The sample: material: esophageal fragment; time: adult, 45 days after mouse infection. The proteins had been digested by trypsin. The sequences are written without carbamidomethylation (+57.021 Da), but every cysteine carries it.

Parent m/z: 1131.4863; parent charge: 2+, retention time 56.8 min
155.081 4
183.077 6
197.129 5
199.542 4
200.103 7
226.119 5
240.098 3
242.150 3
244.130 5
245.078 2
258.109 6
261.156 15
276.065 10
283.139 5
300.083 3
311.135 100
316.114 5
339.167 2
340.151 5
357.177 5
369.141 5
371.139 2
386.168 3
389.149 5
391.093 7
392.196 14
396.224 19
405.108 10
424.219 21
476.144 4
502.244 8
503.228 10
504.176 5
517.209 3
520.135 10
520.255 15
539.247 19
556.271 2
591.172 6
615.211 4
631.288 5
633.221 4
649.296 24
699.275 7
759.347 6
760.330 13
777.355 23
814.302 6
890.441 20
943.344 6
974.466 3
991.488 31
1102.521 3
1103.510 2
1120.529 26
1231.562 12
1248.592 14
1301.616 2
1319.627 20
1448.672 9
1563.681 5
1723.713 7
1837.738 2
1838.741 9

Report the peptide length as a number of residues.
It contains 19 residues.

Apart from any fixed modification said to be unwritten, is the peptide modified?
Yes, as follows: cyclisation to pyroglutamate on the N-terminus.

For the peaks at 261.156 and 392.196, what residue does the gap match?
The peaks are 131.040 apart, matching methionine (M) with residue mass 131.040.

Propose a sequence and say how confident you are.
[-17.0265]-QAQIDCDEAQETLQEQMNK (very high)

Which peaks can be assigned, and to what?
311.14 = b3 | 991.49 = y8 | 1120.53 = y9 | 649.30 = y5 | 777.36 = y6 | 424.22 = b4 | 890.44 = y7 | 1319.63 = y11 | 396.22 = a4 | 539.25 = b5 | 520.26 = y4 | 261.16 = y2 | 392.20 = y3 | 1248.59 = y10 | 760.33 = y6-NH3 | 1231.56 = y10-NH3 | 276.07 = int. DC | 405.11 = int. CDE | 503.23 = y4-NH3 | 520.14 = int. DCDE | 1838.74 = y15 | 1448.67 = y12 | 502.24 = y4-H2O | 391.09 = int. DCD | 1723.71 = y14 | 699.28 = b6 | 200.10 = int. AQ | 814.30 = b7 | 759.35 = y6-H2O | 258.11 = int. QE | 943.34 = b8 | 183.08 = b2 | 283.14 = a3 | 631.29 = y5-H2O | 1563.68 = y13 | 357.18 = int. QID | 244.13 = y2-NH3 | 389.15 = int. IDC | 504.18 = int. IDCD | 316.11 = int. DEA | 155.08 = a2 | 476.14 = int. CDEA | 386.17 = int. QEQ | 242.15 = int. QI | 974.47 = y8-NH3 | 1102.52 = y9-H2O | 240.10 = int. QE-H2O | 517.21 = int. QIDC | 245.08 = int. DE | 1301.62 = y11-H2O | 1103.51 = y9-NH3

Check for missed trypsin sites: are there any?
No site was missed.